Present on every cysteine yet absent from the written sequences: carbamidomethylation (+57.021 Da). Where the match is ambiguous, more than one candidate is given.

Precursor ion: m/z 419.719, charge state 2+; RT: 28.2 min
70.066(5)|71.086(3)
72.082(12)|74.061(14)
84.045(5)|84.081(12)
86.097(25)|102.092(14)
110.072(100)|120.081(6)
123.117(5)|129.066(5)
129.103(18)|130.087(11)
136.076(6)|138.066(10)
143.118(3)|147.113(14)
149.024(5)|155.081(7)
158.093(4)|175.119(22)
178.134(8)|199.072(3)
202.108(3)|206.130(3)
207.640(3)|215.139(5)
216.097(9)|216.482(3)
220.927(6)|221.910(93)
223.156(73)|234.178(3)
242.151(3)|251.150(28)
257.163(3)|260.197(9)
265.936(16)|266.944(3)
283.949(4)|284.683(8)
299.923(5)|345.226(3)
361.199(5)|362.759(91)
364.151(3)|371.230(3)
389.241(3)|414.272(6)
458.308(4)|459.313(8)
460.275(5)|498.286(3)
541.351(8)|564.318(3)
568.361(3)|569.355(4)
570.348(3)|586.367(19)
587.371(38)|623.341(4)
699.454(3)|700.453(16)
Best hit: TNYAELK
Confidence in the match: 90%
Mods: none; Formula: C37H59N9O13; Explained intensity: 17%; Cleavages seen: 5 of 6; Protein: Ribosomal protein/NADH dehydrogenase domain-containing protein (Esi_0073_0112, D7G6C8); Position in protein: 34-40; Order not fixed by the main ion series: T1-N2
Interpreted peaks: [(74.061, "a1"), (84.045, "E-H2O immonium"), (84.081, "K-NH3 immonium"), (86.097, "L/I immonium"), (129.103, "y1-H2O"), (130.087, "y1-NH3"), (136.076, "Y immonium"), (147.113, "y1"), (199.072, "b2-NH3"), (216.097, "b2"), (260.197, "y2"), (371.230, "y3-H2O"), (389.241, "y3"), (460.275, "y4"), (623.341, "y5")]
Likely co-fragmented peptide: HIQLAVR (2+), giving y1 175.119, b2 251.150, y3 345.226, y4 458.308, y5 586.367, y6 699.454

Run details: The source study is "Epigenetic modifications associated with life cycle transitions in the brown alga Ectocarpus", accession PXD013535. Taxonomy: Ectocarpus siliculosus. The sample was digested using trypsin. MS2 spectra: HCD, acquired on Q Exactive HF-X.